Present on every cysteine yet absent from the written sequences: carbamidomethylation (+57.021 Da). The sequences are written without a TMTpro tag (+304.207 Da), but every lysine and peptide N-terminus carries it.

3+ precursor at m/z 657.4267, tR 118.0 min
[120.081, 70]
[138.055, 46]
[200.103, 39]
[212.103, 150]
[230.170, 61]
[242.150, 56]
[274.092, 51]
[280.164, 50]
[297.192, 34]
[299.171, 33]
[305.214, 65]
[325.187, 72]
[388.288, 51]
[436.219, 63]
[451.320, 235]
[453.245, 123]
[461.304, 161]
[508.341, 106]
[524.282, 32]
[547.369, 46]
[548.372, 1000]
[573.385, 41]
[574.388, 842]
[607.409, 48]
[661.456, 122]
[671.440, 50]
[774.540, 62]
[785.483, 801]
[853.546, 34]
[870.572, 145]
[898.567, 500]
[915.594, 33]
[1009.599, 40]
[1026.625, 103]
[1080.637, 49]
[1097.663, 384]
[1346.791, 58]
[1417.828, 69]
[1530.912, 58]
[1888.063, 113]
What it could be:
1. GVLPNIQAVLLPK, probability 99%
Modifications: only the fixed ones
Calculated mass: 1969.2585 Da
Error: -0.1 ppm
Explained intensity: 83%
Cleavages seen: 11 of 12
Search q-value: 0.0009
Cleavage: one end was not made by the enzyme
Order taken from the database: G1-V2
Assignments:
548.372 → y2
574.388 → b3
785.483 → b5
898.567 → b6
1097.663 → b8
451.320 → y1
461.304 → b2
212.103 → int(PN)
870.572 → a6
453.245 → int(PNIQ)
661.456 → y3
1026.625 → b7
325.187 → int(LPN)
305.214 → intact tag
774.540 → y4
242.150 → int(IQ)
671.440 → b4
1080.637 → b8-17
1009.599 → b7-17
200.103 → int(QA)
299.171 → int(QAV)
524.282 → int(PNIQA)

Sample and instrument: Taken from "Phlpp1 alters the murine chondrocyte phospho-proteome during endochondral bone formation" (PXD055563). Taxonomy: Mus musculus. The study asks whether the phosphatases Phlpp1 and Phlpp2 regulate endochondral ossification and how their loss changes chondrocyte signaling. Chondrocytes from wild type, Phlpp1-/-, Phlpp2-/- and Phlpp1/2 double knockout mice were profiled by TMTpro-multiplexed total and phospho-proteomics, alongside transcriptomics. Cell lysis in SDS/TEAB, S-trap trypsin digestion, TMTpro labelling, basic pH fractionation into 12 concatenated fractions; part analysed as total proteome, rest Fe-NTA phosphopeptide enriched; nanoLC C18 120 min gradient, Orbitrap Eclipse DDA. Conditions of this sample: material: chondrocytes; extract: total protein (unenriched); fraction: 02. The enzyme used for digestion was trypsin.